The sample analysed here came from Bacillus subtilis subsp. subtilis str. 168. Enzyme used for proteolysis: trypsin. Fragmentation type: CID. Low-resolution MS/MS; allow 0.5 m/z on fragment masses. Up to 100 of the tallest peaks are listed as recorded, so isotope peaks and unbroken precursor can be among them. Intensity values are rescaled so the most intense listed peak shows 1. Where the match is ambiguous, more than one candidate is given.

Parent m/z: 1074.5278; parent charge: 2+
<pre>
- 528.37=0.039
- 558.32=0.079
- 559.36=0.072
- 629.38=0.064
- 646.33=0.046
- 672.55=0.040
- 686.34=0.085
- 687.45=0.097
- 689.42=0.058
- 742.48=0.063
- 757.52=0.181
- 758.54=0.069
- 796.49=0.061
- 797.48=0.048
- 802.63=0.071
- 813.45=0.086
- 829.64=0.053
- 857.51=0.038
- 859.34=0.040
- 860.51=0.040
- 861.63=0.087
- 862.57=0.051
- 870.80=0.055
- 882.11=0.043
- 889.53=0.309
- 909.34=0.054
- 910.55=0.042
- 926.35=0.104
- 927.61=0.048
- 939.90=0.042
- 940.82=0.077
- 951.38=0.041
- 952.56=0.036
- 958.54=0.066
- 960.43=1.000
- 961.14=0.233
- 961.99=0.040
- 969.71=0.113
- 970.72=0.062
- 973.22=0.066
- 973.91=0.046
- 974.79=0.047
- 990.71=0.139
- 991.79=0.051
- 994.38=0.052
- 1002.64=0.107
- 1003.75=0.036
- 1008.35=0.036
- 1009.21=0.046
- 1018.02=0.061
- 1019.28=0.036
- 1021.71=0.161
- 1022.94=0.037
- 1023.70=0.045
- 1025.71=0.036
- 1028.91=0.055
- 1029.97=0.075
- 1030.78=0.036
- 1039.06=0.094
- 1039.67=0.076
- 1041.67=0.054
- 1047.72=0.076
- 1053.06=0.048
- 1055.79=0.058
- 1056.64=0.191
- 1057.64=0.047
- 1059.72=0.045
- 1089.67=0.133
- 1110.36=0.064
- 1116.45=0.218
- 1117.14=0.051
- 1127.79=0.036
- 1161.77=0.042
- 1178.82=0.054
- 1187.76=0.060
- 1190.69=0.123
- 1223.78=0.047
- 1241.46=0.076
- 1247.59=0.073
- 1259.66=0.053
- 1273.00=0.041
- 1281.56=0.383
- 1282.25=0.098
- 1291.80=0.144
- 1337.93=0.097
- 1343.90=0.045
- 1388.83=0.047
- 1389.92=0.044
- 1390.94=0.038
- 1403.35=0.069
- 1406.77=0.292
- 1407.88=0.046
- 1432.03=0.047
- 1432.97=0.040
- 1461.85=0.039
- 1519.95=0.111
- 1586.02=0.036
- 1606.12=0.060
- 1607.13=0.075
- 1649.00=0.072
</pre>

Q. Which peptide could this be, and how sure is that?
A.
1. AEDALEIDTTSLSIQEVADK (firm)

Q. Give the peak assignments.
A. y6 = 689.42, y7 = 802.63, y8 = 889.53, y9 = 1002.64, y10 = 1089.67, y11 = 1190.69, y12 = 1291.80, y13 = 1406.77, y14 = 1519.95, y15 = 1649.00, y19^2 = 1039.06, b6 = 629.38, b7 = 742.48, b8 = 857.51, b9 = 958.54, b12 = 1259.66, y13-H2O = 1388.83, y9 13C = 1003.75, y13-H2O 13C = 1389.92, y13 13C = 1407.88

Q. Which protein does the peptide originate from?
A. Cytidylate kinase (cmk, P38493), residues 195 to 214.

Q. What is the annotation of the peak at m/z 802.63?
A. The peak at m/z 802.63 comes from y7, that is, the last 7 residues (IQEVADK), charge 1+.